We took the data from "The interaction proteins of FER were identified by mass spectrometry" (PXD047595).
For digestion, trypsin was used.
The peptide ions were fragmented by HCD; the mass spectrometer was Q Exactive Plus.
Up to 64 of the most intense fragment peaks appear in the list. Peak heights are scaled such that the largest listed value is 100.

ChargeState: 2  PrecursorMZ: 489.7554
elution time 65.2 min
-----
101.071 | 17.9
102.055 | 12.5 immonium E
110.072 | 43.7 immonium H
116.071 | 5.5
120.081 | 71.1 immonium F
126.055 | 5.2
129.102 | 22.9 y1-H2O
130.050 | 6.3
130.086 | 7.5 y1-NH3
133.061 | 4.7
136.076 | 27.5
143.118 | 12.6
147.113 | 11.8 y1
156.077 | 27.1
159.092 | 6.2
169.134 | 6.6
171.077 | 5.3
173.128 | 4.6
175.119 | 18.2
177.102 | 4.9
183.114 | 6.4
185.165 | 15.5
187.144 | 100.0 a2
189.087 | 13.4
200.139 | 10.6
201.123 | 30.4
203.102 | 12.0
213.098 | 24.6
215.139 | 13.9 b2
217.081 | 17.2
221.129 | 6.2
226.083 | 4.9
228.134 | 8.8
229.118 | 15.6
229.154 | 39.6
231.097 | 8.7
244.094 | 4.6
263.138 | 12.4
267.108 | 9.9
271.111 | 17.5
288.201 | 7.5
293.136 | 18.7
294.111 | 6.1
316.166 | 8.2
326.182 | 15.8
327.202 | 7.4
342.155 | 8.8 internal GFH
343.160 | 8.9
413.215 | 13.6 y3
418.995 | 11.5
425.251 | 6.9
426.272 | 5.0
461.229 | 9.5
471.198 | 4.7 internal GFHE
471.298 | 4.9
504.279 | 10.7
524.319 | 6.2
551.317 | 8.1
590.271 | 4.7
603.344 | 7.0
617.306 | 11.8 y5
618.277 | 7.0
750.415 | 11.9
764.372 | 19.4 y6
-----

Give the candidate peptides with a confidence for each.
TLFGFHEK
Est. probability: 95%
Other candidates: none close

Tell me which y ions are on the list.
y1, y3, y5 and y6.

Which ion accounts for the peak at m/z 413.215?
Ion y3 is the peak at m/z 413.215: the last 3 residues (HEK), charge 1+.

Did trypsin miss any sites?
No missed cleavages.

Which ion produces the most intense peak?
For m/z 187.144, the assignment is a2: the first 2 residues (TL), charge 1+, minus CO.